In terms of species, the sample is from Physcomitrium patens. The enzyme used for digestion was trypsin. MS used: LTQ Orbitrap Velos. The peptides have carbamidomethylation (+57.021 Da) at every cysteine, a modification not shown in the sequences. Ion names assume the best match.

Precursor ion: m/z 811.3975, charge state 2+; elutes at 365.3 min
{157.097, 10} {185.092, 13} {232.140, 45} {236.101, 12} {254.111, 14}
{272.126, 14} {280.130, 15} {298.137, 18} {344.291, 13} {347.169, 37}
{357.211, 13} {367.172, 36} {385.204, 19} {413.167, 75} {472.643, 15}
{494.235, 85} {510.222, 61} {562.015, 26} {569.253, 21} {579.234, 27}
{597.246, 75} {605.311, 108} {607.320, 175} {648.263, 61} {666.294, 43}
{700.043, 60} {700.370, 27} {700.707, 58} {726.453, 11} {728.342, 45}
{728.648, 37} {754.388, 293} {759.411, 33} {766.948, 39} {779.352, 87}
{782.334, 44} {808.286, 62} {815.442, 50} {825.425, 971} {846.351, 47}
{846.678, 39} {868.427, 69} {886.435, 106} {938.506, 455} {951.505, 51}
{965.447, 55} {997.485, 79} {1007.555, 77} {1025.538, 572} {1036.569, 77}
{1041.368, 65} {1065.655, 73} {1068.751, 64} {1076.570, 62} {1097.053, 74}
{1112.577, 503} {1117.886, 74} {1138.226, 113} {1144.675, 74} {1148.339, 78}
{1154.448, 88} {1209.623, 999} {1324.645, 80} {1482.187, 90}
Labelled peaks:
232.140 y2
347.169 y3
494.235 y4
607.320 y5
754.388 y6
825.425 y7
938.506 y8
1025.538 y9
1112.577 y10
1209.623 y11
605.311 y11²⁺
1324.645 y12
298.137 b3
413.167 b4
510.222 b5
597.246 b6
280.130 b3-H2O
579.234 b6-H2O
779.352 b8-H2O
569.253 a6
157.097 int. PS-CO
185.092 int. PS
254.111 int. PSS-H2O
272.126 int. PSS
Sequence: [Gln->pyro-Glu]-QSVDPSSIAFLFDGR (99%)
Chemical formula: C73H108N18O24; Calculated mass: 1620.7784 Da; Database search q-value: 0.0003; Order not fixed by the main ion series: Q1-V3, G14-R15